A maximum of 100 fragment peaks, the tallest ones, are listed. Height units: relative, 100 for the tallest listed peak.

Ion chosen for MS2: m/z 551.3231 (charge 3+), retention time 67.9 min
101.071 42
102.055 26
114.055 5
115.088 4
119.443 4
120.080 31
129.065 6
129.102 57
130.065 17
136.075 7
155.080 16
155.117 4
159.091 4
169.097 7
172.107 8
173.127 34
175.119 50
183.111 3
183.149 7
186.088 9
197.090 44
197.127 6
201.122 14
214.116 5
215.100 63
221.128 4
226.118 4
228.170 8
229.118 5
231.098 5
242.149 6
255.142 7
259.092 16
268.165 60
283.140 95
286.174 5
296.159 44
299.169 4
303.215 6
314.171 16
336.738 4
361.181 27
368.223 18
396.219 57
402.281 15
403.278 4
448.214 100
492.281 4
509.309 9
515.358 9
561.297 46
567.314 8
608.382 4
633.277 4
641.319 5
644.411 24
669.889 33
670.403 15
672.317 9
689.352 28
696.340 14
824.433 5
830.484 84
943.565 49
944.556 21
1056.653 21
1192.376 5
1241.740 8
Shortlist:
1) [Acetyl]-ATVPGQLIWEIVKR [very high, 99%]
Modified residues: acetylation on the N-terminus
Formula: C77H126N20O20
Mass error: +1.1 ppm
Share of listed intensity explained: 47%
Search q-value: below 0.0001
Measured neutral mass: 1650.947 Da
Residues whose order the peaks leave open: G5-Q6
Identified fragments:
| m/z | ion |
|---|---|
| 101.071 | immonium Q |
| 102.055 | immonium E |
| 114.055 | b1 |
| 159.091 | immonium W |
| 175.119 | y1 |
| 197.090 | b2-H2O |
| 215.100 | b2 |
| 283.140 | int PGQ |
| 286.174 | a3 |
| 296.159 | b3-H2O |
| 299.169 | int GQL |
| 303.215 | y2 |
| 314.171 | b3 |
| 402.281 | y3 |
| 509.309 | int PGQLI |
| 515.358 | y4 |
| 644.411 | y5 |
| 669.889 | y11^2 |
| 830.484 | y6 |
| 943.565 | y7 |
| 1056.653 | y8 |
| 1241.740 | y10 |

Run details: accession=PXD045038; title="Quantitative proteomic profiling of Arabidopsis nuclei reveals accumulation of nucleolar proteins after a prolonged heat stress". Species sampled: Arabidopsis thaliana. Sample details: strain: Col-0; material: seedling nuclei; time: 15-day-old seedlings; medium: MS medium with 1% sucrose; extract: nuclear protein extract. Digestion enzyme: trypsin. The mass spectrometer used for acquisition was Q Exactive Plus.